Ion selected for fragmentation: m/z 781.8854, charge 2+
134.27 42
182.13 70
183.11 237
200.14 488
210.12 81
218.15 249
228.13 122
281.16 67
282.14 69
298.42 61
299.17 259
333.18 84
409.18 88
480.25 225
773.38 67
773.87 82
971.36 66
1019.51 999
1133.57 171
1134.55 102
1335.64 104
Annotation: 218.15 = y2 +AK | 333.18 = y3 +D | 480.25 = y4 +F | 1019.51 = y9 | 1133.57 = y10 +N | 1335.64 = y12 +AM | 228.13 = b2 +QV | 299.17 = b3 +A | 210.12 = b2-H2O | 281.16 = b3-H2O | 282.14 = b3-NH3 | 200.14 = a2 | 773.38 = prec-NH3 2+
Sequences that fit:
1. QVAMNPNNTIFDAK, probability 0.99
Modifications: none | Chemical formula: C67H107N19O22S | Theoretical neutral mass: 1561.7559 Da | Mass error: +0.2 ppm | Backbone bonds with an ion: 7 of 13 | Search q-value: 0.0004 | Neutral mass: 1561.756 Da | Termini: one end was not made by the enzyme

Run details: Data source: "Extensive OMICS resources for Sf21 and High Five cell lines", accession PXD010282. The study's record names Spodoptera frugiperda and Trichoplusia ni. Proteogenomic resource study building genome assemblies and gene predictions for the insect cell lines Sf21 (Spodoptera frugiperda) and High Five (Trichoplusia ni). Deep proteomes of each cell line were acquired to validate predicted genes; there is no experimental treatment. Sample details: strain: High Five; material: cells; extract: tryptic peptides, high pH reversed-phase prefractionated; method: MaxQuant Andromeda peak list, HCD FTMS. Digestion was done with trypsin. The peak lists were processed by MaxQuant, which moves fragments of known charge to their 1+ m/z.